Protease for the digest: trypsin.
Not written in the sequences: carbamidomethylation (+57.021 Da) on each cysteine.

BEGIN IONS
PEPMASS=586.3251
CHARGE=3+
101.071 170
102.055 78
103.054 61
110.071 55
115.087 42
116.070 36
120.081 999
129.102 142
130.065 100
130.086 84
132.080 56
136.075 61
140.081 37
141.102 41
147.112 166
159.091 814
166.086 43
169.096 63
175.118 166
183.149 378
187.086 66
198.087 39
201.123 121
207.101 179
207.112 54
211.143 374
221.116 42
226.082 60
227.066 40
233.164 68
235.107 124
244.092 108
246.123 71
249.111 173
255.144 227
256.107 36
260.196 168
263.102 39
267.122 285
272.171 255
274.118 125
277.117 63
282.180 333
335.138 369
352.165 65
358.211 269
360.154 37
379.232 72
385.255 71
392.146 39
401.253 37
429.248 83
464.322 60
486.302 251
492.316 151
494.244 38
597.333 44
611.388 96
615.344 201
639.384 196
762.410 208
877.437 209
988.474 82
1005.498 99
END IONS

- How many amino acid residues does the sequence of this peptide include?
  The peptide has 15 residues.

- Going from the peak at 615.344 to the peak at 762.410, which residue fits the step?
  The gap amounts to 147.066; the matching residue is phenylalanine (F) at residue mass 147.068.

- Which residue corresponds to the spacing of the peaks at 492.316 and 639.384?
  Observed difference: 147.068. Matching residue: phenylalanine (F). Residue mass: 147.068.

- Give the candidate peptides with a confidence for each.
  PIAPIFIQDFETLPR (almost certain, 99%)

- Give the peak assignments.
  * 101.071 = imm Q
* 102.055 = imm E
* 120.081 = imm F
* 141.102 = AP-CO internal
* 169.096 = AP internal
* 175.118 = y1
* 183.149 = a2
* 211.143 = b2
* 235.107 = DF-CO internal
* 244.092 = QD internal
* 255.144 = y2-NH3
* 263.102 = DF internal
* 272.171 = y2
* 277.117 = FE internal
* 282.180 = b3
* 358.211 = PIF internal
* 379.232 = b4
* 385.255 = y3
* 392.146 = DFE internal
* 429.248 = APIF internal
* 464.322 = a5
* 486.302 = y4
* 492.316 = b5
* 494.244 = y8-H2O^2+
* 597.333 = y5-H2O
* 611.388 = a6
* 615.344 = y5
* 639.384 = b6
* 762.410 = y6
* 877.437 = y7
* 988.474 = y8-NH3
* 1005.498 = y8